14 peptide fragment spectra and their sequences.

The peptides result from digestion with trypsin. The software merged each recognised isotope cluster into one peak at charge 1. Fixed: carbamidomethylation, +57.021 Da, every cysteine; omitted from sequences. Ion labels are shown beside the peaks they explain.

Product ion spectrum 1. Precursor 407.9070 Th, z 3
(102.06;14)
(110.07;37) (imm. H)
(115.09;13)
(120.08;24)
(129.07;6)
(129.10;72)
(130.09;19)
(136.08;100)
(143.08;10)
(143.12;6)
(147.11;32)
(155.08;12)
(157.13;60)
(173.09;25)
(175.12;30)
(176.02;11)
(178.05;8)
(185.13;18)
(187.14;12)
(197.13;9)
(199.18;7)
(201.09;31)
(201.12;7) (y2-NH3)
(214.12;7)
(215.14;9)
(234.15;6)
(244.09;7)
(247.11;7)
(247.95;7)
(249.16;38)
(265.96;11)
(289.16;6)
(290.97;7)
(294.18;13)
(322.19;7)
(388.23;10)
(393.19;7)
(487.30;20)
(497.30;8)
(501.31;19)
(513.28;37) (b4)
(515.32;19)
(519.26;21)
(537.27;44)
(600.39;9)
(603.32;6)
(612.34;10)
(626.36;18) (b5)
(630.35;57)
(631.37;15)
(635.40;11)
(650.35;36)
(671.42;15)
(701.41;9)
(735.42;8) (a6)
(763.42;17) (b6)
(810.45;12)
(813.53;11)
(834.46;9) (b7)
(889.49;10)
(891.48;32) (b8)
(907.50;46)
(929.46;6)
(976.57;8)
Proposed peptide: RLQDLHAGIKA, fairly confident, 90%

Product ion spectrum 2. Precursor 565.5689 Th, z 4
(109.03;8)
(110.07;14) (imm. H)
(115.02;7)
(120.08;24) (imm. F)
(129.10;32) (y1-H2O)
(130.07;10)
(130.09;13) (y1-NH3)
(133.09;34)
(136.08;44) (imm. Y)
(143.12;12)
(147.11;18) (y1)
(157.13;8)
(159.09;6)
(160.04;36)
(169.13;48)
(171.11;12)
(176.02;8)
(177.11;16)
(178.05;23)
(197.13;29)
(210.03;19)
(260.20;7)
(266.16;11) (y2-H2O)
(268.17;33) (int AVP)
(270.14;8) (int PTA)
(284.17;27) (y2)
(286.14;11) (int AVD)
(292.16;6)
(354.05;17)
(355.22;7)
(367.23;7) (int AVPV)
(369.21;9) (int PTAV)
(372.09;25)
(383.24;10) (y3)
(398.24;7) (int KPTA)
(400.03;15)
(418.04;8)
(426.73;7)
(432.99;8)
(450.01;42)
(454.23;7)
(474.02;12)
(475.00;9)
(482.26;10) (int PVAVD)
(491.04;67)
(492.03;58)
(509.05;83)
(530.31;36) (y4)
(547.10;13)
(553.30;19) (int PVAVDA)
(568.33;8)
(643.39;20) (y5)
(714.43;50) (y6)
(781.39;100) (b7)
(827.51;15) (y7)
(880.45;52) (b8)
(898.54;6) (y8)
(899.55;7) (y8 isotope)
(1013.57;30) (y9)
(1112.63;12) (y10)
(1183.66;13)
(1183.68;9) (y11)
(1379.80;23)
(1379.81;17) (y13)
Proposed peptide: YGYKPTAVPVAVDALAIFVHK, confident, 99%

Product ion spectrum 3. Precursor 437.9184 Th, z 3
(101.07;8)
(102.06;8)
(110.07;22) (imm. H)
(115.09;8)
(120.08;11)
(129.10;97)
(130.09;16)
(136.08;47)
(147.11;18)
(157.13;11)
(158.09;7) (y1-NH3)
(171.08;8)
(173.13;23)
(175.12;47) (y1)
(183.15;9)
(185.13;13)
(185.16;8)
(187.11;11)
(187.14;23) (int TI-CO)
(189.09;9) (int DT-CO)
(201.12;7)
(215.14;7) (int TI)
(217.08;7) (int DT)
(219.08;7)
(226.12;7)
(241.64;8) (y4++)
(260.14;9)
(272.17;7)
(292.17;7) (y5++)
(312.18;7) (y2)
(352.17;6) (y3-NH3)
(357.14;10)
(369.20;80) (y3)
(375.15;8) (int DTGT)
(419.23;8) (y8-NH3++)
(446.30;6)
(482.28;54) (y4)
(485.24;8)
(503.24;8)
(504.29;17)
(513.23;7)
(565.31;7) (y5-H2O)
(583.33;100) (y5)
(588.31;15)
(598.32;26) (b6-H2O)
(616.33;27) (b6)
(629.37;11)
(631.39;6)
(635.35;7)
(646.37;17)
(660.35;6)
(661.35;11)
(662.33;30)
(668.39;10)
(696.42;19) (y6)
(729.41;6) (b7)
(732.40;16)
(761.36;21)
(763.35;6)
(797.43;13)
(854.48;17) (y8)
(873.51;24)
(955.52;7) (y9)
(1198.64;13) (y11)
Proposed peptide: IKDTGTITLGHR, confident, 99%

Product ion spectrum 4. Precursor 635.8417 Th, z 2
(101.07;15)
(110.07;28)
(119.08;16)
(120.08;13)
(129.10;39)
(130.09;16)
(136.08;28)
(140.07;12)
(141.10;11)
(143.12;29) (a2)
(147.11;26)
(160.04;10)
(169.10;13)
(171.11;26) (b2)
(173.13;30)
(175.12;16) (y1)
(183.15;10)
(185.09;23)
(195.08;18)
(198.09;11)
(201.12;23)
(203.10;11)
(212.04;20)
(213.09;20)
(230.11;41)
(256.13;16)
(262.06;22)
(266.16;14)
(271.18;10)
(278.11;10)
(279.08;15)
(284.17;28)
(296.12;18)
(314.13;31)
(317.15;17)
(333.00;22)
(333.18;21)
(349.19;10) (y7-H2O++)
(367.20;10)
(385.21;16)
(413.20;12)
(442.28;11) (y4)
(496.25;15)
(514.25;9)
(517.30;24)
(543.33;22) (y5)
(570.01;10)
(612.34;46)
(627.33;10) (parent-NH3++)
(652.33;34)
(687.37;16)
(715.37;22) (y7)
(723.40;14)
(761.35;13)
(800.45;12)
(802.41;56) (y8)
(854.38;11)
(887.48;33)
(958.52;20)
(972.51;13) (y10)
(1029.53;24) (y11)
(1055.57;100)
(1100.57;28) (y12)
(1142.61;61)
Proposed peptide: AVAGGLSGDTPLGR, confident, 99%

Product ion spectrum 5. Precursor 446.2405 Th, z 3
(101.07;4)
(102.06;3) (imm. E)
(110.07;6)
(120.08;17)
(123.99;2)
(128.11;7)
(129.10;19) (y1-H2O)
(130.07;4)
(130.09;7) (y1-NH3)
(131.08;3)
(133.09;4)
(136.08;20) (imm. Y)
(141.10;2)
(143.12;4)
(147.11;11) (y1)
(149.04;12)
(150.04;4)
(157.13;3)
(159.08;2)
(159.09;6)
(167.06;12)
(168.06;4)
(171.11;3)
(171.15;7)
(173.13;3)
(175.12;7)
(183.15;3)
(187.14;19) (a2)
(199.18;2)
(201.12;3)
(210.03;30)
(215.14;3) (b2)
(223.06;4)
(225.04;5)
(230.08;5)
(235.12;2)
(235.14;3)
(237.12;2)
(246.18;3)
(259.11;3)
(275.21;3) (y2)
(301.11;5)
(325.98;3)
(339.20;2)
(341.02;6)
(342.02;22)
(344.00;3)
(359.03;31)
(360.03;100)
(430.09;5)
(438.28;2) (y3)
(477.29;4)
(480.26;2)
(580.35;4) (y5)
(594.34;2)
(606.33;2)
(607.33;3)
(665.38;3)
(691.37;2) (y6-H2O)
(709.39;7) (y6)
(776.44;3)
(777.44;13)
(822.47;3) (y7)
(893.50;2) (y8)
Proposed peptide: TINDAIEAAYKK, confident, 99%

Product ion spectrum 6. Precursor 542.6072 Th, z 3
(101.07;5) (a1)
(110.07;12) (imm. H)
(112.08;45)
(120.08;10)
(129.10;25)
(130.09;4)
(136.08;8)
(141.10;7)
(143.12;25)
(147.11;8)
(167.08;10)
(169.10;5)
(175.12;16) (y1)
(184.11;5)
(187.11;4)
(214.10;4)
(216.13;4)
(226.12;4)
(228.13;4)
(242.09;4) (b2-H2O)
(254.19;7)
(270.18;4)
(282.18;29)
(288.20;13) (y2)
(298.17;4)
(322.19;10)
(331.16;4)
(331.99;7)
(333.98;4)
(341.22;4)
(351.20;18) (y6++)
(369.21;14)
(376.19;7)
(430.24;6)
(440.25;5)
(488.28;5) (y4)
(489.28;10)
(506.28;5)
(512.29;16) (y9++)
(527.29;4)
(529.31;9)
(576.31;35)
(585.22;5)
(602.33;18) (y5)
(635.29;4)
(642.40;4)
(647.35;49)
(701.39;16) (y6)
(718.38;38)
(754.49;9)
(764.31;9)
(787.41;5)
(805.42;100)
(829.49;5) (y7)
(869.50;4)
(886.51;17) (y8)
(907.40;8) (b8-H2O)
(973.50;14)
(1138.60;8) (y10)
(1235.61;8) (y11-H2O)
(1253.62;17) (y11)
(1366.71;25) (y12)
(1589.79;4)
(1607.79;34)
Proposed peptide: QMIDDHGKVNAELR, confident, 99%

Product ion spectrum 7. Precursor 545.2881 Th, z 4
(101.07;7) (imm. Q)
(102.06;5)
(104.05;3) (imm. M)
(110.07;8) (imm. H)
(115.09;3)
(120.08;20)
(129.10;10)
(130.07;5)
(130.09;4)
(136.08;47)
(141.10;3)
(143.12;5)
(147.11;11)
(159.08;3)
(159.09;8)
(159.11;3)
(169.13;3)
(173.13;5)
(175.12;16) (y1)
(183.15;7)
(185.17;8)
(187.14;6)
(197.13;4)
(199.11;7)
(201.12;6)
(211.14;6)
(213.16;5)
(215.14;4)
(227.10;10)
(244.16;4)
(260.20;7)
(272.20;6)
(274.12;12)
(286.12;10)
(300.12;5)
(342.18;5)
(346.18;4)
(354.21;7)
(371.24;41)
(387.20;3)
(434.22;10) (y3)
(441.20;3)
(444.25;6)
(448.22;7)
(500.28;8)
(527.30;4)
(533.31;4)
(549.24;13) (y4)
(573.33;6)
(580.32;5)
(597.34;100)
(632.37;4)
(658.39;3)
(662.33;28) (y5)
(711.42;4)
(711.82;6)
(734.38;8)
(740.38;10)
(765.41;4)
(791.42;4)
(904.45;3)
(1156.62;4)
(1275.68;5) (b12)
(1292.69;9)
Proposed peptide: ATIHPGKLDDINQILDQMR, fairly confident, 90%

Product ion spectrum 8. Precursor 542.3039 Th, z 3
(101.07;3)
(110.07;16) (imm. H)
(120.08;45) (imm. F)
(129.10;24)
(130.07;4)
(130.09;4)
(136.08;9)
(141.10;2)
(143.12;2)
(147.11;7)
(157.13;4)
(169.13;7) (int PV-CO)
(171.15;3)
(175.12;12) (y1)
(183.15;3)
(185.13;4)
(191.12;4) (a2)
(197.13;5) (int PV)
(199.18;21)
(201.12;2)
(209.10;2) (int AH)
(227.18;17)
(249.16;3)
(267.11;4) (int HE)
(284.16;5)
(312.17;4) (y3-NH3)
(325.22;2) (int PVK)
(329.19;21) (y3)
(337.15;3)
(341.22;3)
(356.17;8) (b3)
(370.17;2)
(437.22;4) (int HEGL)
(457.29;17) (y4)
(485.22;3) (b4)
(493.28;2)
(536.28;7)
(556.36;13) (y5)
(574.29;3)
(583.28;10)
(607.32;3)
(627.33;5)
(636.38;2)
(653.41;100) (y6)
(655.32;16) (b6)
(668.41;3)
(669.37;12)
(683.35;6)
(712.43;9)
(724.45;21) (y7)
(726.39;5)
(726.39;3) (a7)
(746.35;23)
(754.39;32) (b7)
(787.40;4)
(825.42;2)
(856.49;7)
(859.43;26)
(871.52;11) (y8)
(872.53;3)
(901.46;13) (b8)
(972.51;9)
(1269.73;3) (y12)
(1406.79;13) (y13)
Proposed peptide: FAHEGLVFAPVKPGR, confident, 99%

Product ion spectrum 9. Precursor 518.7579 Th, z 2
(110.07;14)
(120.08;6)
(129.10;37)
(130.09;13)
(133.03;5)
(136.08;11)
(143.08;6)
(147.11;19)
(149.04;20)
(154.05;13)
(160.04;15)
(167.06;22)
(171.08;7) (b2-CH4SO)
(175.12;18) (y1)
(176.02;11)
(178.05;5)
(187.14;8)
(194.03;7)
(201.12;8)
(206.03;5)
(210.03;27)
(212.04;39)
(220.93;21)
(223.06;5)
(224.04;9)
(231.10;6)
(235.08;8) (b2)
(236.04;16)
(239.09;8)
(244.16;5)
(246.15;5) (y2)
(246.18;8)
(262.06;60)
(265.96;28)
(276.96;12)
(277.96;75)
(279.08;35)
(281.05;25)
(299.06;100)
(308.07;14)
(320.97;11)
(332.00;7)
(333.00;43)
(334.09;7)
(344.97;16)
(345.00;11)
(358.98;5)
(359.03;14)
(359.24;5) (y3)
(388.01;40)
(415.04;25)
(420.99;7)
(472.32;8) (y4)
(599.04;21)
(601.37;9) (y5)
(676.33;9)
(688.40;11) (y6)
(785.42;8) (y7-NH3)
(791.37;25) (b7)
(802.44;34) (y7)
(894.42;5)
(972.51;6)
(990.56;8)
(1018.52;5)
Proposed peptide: SM[Oxidation]NSEIIAR, fairly confident, 90%

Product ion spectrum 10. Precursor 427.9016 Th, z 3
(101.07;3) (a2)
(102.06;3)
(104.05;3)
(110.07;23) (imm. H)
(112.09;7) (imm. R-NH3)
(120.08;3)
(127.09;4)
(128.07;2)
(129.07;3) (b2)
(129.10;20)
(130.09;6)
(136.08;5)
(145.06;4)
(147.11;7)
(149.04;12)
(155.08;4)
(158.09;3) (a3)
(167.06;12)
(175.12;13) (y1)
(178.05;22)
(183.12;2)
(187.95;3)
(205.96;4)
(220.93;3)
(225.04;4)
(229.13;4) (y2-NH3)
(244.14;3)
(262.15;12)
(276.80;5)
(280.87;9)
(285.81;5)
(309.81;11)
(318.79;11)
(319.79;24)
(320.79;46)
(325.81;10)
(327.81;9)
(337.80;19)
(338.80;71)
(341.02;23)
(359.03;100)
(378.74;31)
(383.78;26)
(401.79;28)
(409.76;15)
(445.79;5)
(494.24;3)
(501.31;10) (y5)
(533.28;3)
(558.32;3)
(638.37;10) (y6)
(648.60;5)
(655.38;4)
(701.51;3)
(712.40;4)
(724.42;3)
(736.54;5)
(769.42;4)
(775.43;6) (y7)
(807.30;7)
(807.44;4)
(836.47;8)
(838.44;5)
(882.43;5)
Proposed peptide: AGGAHLHHGVVAR, fairly confident, 90%

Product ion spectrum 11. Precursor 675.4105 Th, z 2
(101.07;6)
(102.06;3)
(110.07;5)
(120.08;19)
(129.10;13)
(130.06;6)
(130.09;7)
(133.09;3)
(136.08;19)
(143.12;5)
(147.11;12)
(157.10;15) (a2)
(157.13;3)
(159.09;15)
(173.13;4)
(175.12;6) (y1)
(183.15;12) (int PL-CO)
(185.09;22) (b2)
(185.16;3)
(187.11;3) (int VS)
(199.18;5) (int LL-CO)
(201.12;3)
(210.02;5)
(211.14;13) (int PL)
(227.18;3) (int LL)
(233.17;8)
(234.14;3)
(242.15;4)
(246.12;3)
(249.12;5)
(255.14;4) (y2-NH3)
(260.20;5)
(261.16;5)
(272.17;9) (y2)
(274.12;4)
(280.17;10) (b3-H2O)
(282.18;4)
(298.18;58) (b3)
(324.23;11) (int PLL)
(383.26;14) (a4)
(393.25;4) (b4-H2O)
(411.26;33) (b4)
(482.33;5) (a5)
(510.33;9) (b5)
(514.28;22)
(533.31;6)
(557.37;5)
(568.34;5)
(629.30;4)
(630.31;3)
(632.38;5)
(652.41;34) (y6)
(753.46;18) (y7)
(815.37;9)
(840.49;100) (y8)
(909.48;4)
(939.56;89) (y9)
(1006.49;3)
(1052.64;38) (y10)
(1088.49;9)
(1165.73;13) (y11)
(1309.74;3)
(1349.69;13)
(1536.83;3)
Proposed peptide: SPLLVSTPLGLPR, confident, 99%

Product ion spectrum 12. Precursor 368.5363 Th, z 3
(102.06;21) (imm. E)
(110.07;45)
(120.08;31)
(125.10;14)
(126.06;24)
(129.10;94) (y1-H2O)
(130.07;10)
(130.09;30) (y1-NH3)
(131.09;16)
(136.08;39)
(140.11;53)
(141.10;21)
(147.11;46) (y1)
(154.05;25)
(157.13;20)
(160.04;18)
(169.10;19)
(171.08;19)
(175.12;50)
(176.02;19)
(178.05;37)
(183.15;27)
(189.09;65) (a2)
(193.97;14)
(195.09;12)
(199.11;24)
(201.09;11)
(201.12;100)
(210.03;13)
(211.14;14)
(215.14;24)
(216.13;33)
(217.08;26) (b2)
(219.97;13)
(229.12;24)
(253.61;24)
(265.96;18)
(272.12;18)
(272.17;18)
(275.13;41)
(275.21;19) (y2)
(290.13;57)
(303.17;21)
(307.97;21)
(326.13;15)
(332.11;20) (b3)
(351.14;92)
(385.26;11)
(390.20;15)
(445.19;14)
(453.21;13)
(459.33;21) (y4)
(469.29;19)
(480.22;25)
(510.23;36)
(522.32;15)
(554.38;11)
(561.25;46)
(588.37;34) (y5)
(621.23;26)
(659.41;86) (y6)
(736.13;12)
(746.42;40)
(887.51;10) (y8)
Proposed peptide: SEDLAEALKK, confident, 99%

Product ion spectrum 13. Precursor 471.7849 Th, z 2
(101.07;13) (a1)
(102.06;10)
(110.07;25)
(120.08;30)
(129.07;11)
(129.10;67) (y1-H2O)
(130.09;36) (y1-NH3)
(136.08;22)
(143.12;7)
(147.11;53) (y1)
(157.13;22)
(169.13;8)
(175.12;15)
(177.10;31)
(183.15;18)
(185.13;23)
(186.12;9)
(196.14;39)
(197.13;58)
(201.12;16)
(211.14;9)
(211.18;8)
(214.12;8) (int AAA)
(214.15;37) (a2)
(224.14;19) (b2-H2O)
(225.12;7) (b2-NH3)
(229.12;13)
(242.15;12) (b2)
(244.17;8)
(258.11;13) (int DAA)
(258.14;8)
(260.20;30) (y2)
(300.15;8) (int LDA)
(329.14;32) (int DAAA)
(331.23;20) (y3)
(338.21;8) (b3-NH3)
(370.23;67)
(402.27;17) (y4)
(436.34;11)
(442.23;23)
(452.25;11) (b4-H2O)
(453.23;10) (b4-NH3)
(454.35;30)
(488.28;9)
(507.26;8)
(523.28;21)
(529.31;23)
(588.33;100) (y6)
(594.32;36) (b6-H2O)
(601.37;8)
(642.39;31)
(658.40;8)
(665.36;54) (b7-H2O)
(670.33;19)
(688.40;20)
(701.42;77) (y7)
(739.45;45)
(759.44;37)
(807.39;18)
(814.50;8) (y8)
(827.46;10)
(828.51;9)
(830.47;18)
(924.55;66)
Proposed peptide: QLLDAAALK, confident, 99%

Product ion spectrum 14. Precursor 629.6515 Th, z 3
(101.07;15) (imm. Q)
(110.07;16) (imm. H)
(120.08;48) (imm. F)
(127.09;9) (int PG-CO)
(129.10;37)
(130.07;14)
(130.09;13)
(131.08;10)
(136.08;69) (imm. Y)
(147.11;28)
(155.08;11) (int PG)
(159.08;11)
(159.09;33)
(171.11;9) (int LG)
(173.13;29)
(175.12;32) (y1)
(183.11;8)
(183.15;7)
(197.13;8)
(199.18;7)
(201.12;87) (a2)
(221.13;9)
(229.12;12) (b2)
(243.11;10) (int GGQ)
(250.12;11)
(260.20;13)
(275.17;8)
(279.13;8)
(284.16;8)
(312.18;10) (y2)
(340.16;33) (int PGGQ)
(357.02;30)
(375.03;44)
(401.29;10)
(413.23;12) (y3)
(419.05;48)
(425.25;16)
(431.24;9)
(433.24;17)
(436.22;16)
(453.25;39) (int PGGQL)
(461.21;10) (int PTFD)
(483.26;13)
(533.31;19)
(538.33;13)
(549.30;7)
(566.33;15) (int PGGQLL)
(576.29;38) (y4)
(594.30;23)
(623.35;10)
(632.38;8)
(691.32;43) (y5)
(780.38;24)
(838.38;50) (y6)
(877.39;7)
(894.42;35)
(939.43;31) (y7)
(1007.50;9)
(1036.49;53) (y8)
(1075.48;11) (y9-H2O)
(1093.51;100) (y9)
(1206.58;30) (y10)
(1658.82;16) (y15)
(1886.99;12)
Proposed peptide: DLPGGQLLGPTFDYTHR, confident, 99%